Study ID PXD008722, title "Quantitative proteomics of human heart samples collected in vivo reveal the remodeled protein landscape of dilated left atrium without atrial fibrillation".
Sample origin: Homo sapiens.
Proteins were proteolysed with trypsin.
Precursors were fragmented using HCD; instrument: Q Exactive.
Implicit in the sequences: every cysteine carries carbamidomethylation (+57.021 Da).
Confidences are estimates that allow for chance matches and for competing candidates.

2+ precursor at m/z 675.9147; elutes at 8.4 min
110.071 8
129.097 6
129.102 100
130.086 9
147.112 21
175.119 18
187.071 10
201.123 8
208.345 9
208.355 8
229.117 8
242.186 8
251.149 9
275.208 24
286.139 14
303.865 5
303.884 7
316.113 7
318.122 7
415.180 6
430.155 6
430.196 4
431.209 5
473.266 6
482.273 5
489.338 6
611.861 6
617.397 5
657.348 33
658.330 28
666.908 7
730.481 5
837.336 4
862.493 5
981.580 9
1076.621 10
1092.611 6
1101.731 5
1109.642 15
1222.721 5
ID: KIQNHIQTLKK
Assignment confidence: high, 99%
Formula: C60H107N19O16; Calculated monoisotopic mass: 1349.8143 Da; Mass error: +0.4 ppm; Explained intensity: 56%; Bonds covered: 9 of 10; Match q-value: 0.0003; From protein: Dystrophin (DMD, P11532); Protein's organism: Homo sapiens
Annotated peaks: 110.071 is immonium H, 129.102 is y1-H2O, 130.086 is y1-NH3, 147.112 is y1, 242.186 is b2, 275.208 is y2, 473.266 is b8-H2O++, 482.273 is b8++, 489.338 is y4, 611.861 is y10++, 617.397 is y5, 666.908 is precursor-H2O++, 730.481 is y6, 862.493 is b7, 981.580 is y8, 1076.621 is b9, 1092.611 is y9-NH3, 1109.642 is y9, 1222.721 is y10